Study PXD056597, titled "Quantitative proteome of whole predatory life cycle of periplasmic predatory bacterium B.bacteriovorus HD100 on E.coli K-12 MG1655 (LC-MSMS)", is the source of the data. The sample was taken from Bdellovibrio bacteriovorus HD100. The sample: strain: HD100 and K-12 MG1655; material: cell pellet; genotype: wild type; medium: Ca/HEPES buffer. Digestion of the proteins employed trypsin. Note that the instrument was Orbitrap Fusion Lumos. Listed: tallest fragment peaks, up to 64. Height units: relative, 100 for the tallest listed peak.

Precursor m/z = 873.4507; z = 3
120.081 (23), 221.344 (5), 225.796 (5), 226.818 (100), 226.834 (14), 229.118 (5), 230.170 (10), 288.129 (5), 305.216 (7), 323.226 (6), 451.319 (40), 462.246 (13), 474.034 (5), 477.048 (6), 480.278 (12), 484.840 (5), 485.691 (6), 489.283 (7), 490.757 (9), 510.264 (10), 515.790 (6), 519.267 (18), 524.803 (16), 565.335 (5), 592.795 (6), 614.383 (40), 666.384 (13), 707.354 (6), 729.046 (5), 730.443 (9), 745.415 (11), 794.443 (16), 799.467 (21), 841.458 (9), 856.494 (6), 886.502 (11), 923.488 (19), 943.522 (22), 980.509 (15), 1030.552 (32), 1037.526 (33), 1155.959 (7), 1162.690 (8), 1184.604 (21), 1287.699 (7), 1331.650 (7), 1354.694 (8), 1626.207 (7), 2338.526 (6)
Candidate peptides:
1. [TMTpro]-M[Oxidation]LTQEGGFFSGISGSGQYK[TMTpro] - 0.60
2. [TMTpro]-M[Oxidation]LTQEGGFFSGLSGSGQYK[TMTpro] - 0.35
Observed mass: 2617.330 Da
Peak identities (top candidate):
451.319 → y1 +K[TMTpro]
614.383 → y2 +Y
799.467 → y4 +GQ
886.502 → y5 +S
943.522 → y6 +G
1030.552 → y7 +S
1287.699 → y10 +SGI
565.335 → b2 +[TMTpro]-M[Oxidation]L
666.384 → b3 +T
794.443 → b4 +Q
923.488 → b5 +E
980.509 → b6 +G
1037.526 → b7 +G
1184.604 → b8 +F
1331.650 → b9 +F
730.443 → b4-CH4SO
1354.694 → b10-CH4SO
120.081 → immonium F
305.216 → cleaved tag